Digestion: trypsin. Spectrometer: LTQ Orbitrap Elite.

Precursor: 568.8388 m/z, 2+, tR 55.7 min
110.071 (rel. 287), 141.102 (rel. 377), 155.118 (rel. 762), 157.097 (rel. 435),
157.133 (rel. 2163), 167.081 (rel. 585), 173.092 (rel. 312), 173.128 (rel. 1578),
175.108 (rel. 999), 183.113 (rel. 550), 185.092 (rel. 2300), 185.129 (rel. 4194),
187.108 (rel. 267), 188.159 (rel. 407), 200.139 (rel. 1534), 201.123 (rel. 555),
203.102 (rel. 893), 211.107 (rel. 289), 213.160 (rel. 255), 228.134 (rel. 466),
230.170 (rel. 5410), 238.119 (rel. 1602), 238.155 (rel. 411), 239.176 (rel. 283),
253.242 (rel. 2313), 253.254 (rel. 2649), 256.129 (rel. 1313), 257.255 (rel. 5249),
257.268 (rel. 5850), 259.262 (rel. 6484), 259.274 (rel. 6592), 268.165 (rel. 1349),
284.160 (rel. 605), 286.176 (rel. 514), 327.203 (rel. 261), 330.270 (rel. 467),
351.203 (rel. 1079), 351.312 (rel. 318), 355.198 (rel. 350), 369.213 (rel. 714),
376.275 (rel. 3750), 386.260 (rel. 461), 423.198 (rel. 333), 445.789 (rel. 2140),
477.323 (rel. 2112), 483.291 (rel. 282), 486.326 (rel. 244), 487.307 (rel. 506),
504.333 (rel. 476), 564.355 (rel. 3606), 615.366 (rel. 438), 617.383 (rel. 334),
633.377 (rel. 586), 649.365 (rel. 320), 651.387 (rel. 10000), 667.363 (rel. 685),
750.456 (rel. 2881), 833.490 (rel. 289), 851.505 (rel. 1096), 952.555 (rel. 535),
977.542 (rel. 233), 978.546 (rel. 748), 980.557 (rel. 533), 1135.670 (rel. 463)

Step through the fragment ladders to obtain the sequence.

The uncharged mass of the precursor at m/z 568.8388 (2+) is 1135.663 Da.

y ladder, read from the C-terminal end, beginning with water plus a proton (19.018):
y1 376.275: +357.257 = K(+229.16)
y2 477.323: +101.048 = T
y3 564.355: +87.032 = S
y4 651.387: +87.032 = S
y5 750.456: +99.069 = V
y6 851.505: +101.049 = T
y7 952.555: +101.050 = T
What remains between the final y ion and the whole peptide (MH+)? 184.12 = a gap that could be A + L/I

For the b series, read from the N-terminus and start from a proton (1.007):
b2 185.129: +184.122 = a gap that could be A + L/I
b3 286.176: +101.047 = T

Result: {184.122}TTVSSTK[TMT6plex], incomplete where a mass is shown.

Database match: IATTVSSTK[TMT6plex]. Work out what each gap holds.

- IA: calculated 184.121, observed 184.122
The peptide's calculated mass is 1135.665 Da.

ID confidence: very high, 99%
Fragment annotation:
mz,ion
651.387,y4
230.170,cleaved tag
185.129,b2
376.275,y1
564.355,y3
750.456,y5
157.133,a2
477.323,y2
268.165,b3-H2O
851.505,y6
369.213,b4-H2O
633.377,y4-H2O
952.555,y7
286.176,b3
833.490,y6-H2O